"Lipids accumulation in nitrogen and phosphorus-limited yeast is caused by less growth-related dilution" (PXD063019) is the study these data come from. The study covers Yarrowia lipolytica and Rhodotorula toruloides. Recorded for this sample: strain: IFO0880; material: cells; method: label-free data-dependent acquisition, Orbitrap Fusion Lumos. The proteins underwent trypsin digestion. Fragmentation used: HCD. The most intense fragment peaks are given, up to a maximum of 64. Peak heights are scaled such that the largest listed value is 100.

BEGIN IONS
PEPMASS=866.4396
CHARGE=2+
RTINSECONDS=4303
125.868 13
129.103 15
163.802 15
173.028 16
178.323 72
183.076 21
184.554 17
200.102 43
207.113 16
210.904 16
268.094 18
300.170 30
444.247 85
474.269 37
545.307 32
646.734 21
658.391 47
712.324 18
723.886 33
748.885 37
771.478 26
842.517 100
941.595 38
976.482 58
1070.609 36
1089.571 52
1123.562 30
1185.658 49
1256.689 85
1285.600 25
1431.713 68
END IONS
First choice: TDSTAADEVALLAGAAGAK [firm]
Formula: C72H122N20O29
Monoisotopic mass: 1730.8687 Da
Share of listed intensity explained: 43%
Bonds covered: 9 of 18
Observed mass: 1730.865 Da
Explained peaks:
ion	m/z
y1-H2O	129.103
AGA internal	200.102
y6	474.269
y7	545.307
y8	658.391
y9	771.478
y10	842.517
y11	941.595
y12	1070.609
y13	1185.658
y14	1256.689